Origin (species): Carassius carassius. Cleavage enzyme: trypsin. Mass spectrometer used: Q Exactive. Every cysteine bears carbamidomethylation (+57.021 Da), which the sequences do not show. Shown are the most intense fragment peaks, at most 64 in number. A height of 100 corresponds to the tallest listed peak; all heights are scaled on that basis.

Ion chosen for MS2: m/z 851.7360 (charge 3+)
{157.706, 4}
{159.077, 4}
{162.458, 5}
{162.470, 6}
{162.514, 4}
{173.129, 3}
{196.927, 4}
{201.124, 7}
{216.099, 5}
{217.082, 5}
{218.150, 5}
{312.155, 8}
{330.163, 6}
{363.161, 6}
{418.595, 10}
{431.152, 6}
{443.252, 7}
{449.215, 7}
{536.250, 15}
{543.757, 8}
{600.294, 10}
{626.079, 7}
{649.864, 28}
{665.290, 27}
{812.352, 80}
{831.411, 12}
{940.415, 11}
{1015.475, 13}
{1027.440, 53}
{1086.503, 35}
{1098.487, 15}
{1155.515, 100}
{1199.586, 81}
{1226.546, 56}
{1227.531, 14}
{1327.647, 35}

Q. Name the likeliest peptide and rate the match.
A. LSELDDRADALQAGASQFESCAAK [near certain, 99%]

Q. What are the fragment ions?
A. {"159.077": "internal-AS", "173.129": "a2", "201.124": "b2", "216.099": "internal-SQ", "217.082": "internal-SE", "218.150": "y2", "312.155": "b3-H2O", "330.163": "b3", "443.252": "b4", "449.215": "y4", "536.250": "y5", "543.757": "b10 2+", "600.294": "b11 2+", "665.290": "y6", "812.352": "y7", "940.415": "y8", "1015.475": "b9", "1027.440": "y9", "1086.503": "b10", "1098.487": "y10", "1155.515": "y11", "1199.586": "b11", "1226.546": "y12", "1327.647": "b12"}

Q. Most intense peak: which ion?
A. Ion y11 is the peak at m/z 1155.515: the last 11 residues (GASQFESCAAK), charge 1+.

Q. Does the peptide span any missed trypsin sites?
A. Missed sites: 1, after R7.

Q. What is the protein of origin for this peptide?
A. Synaptobrevin (vamp1b, A0A6P6R3D0, Carassius auratus), residues 59 to 82.